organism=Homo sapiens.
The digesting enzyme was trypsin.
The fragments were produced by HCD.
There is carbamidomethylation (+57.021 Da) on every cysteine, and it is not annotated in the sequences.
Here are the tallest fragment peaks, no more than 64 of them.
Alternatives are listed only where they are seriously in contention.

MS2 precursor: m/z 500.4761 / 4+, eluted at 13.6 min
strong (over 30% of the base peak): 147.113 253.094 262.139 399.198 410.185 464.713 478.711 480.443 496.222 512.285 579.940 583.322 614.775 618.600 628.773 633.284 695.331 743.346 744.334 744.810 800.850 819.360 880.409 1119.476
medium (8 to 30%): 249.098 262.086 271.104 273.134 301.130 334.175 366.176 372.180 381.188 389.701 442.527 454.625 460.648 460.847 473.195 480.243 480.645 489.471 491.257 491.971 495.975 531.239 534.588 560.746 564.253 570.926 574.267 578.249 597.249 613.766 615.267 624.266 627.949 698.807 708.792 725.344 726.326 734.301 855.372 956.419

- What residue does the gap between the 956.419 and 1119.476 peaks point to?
  The gap comes to 163.057. The residue that fits is tyrosine (Y), residue mass 163.063.

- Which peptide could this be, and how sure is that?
  - TCHRTYHYHCALHDK (99%)

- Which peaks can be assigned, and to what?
  - 147.113: y1
- 262.139: y2
- 399.198: y3
- 512.285: y4
- 583.322: y5
- 743.346: y6
- 372.180: y6(2+)
- 880.409: y7
- 579.940: y13(3+)
- 633.284: y14(3+)
- 262.086: b2
- 819.360: b6
- 410.185: b6(2+)
- 956.419: b7
- 478.711: b7(2+)
- 1119.476: b8
- 628.773: b9(2+)
- 708.792: b10(2+)
- 800.850: b12(2+)
- 381.188: y3-18
- 725.344: y6-18
- 726.326: y6-17
- 495.975: precursor-18(4+)
- 496.222: precursor-17(4+)
- 253.094: internal HD
- 273.134: internal YH-28
- 301.130: internal YH
- 366.176: internal LHD

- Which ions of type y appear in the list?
  y1, y2, y3, y4, y5, y6, y7, y13 and y14.

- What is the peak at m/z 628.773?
  The peak at m/z 628.773 comes from b9(2+), that is, the first 9 residues (TCHRTYHYH), charge 2+.

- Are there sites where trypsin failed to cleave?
  Yes, 1: after R4.

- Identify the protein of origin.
  PHD finger protein 6 (PHF6, Q8IWS0), residues 98 to 112.